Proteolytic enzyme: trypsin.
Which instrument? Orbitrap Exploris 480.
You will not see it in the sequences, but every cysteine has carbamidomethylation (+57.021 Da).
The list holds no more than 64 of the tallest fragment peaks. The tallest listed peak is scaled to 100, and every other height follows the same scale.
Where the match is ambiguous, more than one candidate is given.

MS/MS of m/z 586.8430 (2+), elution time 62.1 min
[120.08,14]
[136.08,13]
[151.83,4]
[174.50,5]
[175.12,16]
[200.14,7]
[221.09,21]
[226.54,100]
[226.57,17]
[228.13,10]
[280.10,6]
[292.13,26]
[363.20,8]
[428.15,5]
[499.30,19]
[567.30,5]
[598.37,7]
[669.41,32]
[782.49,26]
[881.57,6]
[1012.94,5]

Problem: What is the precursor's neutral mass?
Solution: 1171.671 Da, i.e. (m/z − 1.00728) × 2.

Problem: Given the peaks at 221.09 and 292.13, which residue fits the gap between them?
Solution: They sit 71.04 apart, and that matches alanine (A) (residue mass 71.04).

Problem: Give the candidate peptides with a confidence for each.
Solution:
#1 YGAVLAVPNIR 0.99

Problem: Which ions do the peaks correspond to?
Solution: 136.08: imm. Y; 175.12: y1; 200.14: NI-CO internal; 221.09: b2; 228.13: NI internal; 292.13: b3; 499.30: y4; 598.37: y5; 669.41: y6; 782.49: y7; 881.57: y8

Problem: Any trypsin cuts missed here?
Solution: It has none.

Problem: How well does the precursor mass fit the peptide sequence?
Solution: Taking 586.8429 as the calculated m/z, the error equals +0.1 ppm.

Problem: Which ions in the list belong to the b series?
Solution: b2 and b3.